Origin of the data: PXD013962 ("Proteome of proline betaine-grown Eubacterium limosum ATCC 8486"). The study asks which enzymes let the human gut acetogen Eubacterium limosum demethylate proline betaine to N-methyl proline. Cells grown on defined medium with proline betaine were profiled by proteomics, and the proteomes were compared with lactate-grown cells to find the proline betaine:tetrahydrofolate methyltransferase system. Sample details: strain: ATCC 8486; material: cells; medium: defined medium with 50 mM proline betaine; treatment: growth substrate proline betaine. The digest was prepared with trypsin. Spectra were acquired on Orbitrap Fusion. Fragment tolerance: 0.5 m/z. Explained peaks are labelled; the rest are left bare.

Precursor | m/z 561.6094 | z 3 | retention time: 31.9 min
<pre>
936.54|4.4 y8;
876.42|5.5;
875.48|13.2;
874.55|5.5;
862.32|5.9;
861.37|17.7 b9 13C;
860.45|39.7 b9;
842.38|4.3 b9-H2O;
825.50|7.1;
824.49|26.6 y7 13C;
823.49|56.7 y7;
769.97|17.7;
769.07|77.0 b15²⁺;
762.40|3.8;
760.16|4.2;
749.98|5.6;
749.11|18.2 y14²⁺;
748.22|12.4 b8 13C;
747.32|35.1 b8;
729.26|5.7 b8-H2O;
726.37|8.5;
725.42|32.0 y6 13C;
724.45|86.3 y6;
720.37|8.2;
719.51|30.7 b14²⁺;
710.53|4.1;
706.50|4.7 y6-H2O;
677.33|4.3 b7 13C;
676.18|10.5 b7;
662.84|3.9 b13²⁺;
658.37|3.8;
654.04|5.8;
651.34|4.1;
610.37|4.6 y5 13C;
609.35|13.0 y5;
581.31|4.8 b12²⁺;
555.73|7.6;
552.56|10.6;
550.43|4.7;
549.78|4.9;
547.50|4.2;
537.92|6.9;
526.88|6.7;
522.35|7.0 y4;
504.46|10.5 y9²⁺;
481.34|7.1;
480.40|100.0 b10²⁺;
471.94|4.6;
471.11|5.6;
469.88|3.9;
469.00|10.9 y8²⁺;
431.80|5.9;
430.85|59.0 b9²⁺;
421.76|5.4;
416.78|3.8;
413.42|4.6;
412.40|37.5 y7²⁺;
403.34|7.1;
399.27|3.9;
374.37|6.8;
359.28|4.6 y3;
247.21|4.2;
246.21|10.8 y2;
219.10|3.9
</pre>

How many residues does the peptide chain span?
The peptide is 16 residues long.

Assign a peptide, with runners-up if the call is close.
  ADDTSGEALVDSYLVK 99%

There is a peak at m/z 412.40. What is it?
m/z 412.40 is identified as y7²⁺, representing the last 7 residues (VDSYLVK), charge 2+.

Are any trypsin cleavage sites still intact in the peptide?
The peptide contains none.

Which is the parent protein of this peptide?
Aldehyde ferredoxin oxidoreductase (B2M23_16025, A0AAC9W3R8), residues 269 to 284 (shared; other genes: 1).

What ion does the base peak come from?
Assignment for m/z 480.40: b10²⁺, i.e. the first 10 residues (ADDTSGEALV), charge 2+.